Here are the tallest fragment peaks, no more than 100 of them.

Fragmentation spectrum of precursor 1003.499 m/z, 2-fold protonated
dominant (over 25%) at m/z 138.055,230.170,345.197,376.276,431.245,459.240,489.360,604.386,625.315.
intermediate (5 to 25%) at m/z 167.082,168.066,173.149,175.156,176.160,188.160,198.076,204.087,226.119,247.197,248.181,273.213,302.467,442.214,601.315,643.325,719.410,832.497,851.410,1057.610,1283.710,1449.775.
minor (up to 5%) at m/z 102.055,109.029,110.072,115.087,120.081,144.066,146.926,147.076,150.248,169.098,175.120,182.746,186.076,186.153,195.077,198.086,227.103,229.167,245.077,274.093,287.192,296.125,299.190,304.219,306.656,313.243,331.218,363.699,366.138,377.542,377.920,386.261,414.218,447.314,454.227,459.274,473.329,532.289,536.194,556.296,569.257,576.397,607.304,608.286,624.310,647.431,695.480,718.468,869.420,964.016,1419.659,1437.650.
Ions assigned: y1 (376.276); y2 (489.360); y3 (604.386); y4 (719.410); y5 (832.497); y7 (1057.610); y9 (1283.710); b1 (345.197); b2 (459.240); b3 (556.296); y11-H3PO4 (1449.775); b2-NH3 (442.214); b4-H3PO4 (625.315); b6-H3PO4 (851.410); b11-H3PO4 (1419.659); a2 (431.245); int PQ (226.119); int PE (227.103); int PQLD (454.227); int PQLDD (569.257); Imm-E (102.055); whole tag (230.170)
Peptide: [TMT6plex]-DNPS[Phospho]PEPQLDDIK[TMT6plex] (99%)
Modifications: a TMT 6/10/11-plex tag on the N-terminus, phosphorylation on S4 and a TMT 6/10/11-plex tag on K13
Intensity explained: 63%
Protein's organism: Homo sapiens
Stretches of unproven order: P5-E6, P7-Q8

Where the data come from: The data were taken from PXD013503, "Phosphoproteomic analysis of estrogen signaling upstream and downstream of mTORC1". Organism(s): Homo sapiens. Conditions of this sample: strain: MCF-7; material: cells; mixed conditions: estrogen; estrogen plus rapamycin. Data acquired on Q Exactive.